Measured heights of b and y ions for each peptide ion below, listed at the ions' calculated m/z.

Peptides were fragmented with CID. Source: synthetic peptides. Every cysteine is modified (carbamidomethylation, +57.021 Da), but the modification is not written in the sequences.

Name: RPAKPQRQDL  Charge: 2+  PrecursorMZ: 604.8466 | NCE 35
* 254.161 -> 0.03 = b2
* 325.198 -> 0.02 = b3
* 453.293 -> 0.03 = b4
* 481.786 -> 0.09 = b8++
* 526.796 -> 0.18 = y9++
* 531.289 -> 0.20 = y4
* 539.299 -> 1.00 = b9++
* 756.400 -> 0.06 = y6
* 955.532 -> 0.03 = y8
* 1052.585 -> 0.05 = y9

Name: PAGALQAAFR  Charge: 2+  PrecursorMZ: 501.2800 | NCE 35
* 169.097 -> 0.21 = b2
* 175.119 -> 0.30 = y1
* 226.119 -> 0.32 = b3
* 297.156 -> 0.40 = b4
* 322.187 -> 0.21 = y2
* 353.206 -> 0.05 = y6++
* 388.724 -> 0.09 = y7++
* 393.224 -> 0.26 = y3
* 410.240 -> 0.42 = b5
* 417.235 -> 0.54 = y8++
* 452.754 -> 0.16 = y9++
* 464.262 -> 0.60 = y4
* 538.298 -> 0.21 = b6
* 592.320 -> 0.86 = y5
* 609.336 -> 0.12 = b7
* 680.373 -> 0.09 = b8
* 705.404 -> 0.67 = y6
* 776.441 -> 0.16 = y7
* 827.441 -> 0.12 = b9
* 833.463 -> 1.00 = y8
* 904.500 -> 0.28 = y9

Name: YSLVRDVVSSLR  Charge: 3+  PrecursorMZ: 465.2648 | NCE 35
* 175.119 -> 0.05 = y1
* 251.103 -> 0.13 = b2
* 281.171 -> 0.05 = y5++
* 288.203 -> 0.03 = y2
* 364.187 -> 0.01 = b3
* 367.695 -> 0.03 = b6++
* 375.235 -> 0.07 = y3
* 417.229 -> 0.19 = b7++
* 462.267 -> 0.02 = y4
* 510.280 -> 0.02 = b9++
* 515.804 -> 0.27 = y9++
* 561.336 -> 0.27 = y5
* 572.346 -> 1.00 = y10++
* 615.862 -> 0.42 = y11++
* 619.356 -> 0.02 = b5
* 734.383 -> 0.03 = b6
* 833.452 -> 0.09 = b7
* 932.520 -> 0.01 = b8